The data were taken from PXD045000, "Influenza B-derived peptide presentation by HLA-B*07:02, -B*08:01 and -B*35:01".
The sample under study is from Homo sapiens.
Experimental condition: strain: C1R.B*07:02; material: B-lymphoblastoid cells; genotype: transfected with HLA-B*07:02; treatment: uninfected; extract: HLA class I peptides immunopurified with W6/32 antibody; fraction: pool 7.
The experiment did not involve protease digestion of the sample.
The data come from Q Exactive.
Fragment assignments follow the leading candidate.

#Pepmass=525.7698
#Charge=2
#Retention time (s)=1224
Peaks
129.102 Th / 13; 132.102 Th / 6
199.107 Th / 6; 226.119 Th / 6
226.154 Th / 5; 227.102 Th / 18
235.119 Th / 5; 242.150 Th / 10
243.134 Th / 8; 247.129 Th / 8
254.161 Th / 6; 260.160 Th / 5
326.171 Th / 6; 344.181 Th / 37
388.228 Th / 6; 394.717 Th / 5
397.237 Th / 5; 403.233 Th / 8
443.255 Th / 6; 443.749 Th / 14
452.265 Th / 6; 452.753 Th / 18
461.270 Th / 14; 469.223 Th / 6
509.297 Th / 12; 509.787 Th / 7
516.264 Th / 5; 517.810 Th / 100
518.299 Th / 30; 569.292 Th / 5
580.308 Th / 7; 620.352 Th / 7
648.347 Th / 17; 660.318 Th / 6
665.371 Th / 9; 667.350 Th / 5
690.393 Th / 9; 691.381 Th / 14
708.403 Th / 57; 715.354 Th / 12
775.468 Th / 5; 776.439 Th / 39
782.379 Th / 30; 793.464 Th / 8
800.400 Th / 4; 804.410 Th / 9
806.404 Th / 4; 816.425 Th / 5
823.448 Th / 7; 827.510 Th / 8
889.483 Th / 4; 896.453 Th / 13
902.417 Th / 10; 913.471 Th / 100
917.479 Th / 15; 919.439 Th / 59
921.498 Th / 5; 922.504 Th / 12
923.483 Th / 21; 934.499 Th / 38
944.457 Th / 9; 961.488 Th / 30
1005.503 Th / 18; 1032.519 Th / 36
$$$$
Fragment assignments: y1 132.102; y2 247.129; y6 660.318; y7 816.425; y8 913.471; b2 235.119; b7 804.410; b8 919.439; y8-NH3 896.453; b8-NH3 902.417; internal-PRPT 452.265; internal-PRPTSQ 667.350
Top candidate: HPRPTSQDL
Estimated confidence: firm, 99%
Modified residues: none; Chemical formula: C44H71N15O15; Theoretical neutral mass: 1049.5254 Da; Error: -0.3 ppm; Explained intensity: 23%; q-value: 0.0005; Protein: Disks large-associated protein 1 (DLGAP1, O14490); Observed mass: 1049.525 Da